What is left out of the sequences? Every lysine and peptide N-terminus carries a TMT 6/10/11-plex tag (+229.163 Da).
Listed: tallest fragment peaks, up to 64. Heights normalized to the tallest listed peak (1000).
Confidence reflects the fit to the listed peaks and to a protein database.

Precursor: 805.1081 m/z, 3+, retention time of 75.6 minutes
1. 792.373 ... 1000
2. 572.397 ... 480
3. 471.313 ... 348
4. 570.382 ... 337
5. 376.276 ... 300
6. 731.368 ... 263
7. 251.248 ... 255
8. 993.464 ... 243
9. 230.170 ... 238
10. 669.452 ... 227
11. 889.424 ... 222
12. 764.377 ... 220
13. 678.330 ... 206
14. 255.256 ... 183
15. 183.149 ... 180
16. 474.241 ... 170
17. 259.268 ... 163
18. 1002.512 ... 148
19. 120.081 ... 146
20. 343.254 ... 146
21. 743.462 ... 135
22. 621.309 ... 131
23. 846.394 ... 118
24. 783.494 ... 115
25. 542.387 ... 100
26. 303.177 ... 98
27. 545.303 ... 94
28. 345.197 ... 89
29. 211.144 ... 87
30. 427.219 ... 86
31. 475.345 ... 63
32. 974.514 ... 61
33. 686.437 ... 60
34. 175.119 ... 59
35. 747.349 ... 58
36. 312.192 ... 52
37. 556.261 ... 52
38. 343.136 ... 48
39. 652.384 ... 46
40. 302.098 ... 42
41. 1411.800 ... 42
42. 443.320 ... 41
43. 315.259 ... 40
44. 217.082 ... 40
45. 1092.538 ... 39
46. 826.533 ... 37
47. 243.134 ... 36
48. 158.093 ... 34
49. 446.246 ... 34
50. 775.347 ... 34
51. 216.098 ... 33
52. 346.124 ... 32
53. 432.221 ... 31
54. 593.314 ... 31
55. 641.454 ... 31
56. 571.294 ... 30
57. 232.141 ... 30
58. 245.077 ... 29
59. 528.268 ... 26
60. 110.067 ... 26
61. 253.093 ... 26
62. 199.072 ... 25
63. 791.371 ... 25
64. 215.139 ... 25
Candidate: DEFGNPIPLTDELGNPVK
P(correct): 0.99
Calculated mass: 2412.2942 Da
Bonds covered: 12 of 17
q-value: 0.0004
From protein: Dehydrin (KIW84_050148, A0A9D4WGN3)
Location: 8-25
Organism: Pisum sativum
Order taken from the database: P8-L13
Identified fragments: {"120.081": "imm. F", "183.149": "internal PI-CO", "199.072": "internal TD-H2O", "211.144": "internal PI", "215.139": "internal LT", "217.082": "internal TD", "230.170": "tag ion", "243.134": "internal EL", "245.077": "internal DE", "312.192": "internal PLT", "345.197": "b1", "346.124": "internal TDE", "376.276": "y1", "427.219": "internal PLTD", "446.246": "a2", "474.241": "b2", "475.345": "y2", "556.261": "internal PLTDE", "572.397": "y3", "593.314": "a3", "621.309": "b3", "678.330": "b4", "686.437": "y4", "743.462": "y5", "764.377": "a5", "775.347": "b5-NH3", "792.373": "b5", "889.424": "b6", "974.514": "a7", "1002.512": "b7", "1411.800": "y11"}

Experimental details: The material is from Lathyrus oleraceus subsp. oleraceus. The sample: material: seed protein isolate. The protein sample was treated with trypsin for digestion. For these measurements the instrument was Q Exactive.